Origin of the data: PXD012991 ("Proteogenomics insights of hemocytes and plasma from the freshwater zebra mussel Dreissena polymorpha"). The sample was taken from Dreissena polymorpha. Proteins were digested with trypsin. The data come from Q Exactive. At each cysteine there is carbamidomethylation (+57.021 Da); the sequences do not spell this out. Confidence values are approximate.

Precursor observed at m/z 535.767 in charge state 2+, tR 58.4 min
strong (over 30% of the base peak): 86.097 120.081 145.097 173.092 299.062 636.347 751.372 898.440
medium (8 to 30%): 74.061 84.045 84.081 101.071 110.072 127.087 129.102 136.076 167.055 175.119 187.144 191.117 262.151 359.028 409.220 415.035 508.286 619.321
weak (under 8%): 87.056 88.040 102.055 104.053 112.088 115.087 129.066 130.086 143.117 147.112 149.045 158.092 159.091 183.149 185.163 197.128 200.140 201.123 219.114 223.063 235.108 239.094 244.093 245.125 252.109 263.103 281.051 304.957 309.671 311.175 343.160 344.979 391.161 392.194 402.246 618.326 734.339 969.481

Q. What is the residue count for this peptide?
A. A total of 9 residues.

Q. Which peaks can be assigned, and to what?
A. y1 = 175.12, y2 = 262.15, y3 = 409.22, y4 = 508.29, y5 = 636.35, y6 = 751.37, y7 = 898.44, y8 = 969.48, b2 = 173.09, y1-NH3 = 158.09, y2-NH3 = 245.13, y3-NH3 = 392.19, y5-NH3 = 619.32, y5-H2O²⁺ = 309.67, y6-NH3 = 734.34, a1 = 74.06, a2 = 145.10, internal AF-CO = 191.12, internal AF = 219.11, internal FS = 235.11, internal DQ = 244.09, internal FD = 263.10, internal DQV = 343.16, internal FDQ = 391.16, immonium Q-NH3 = 84.05, immonium D = 88.04, immonium Q = 101.07, immonium R-NH3 = 112.09, immonium F = 120.08

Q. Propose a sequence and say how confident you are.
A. TAFDQVFSR [0.99]

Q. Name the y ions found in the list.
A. y1, y2, y3, y4, y5, y6, y7 and y8.

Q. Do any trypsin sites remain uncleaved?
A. Missed sites: 0.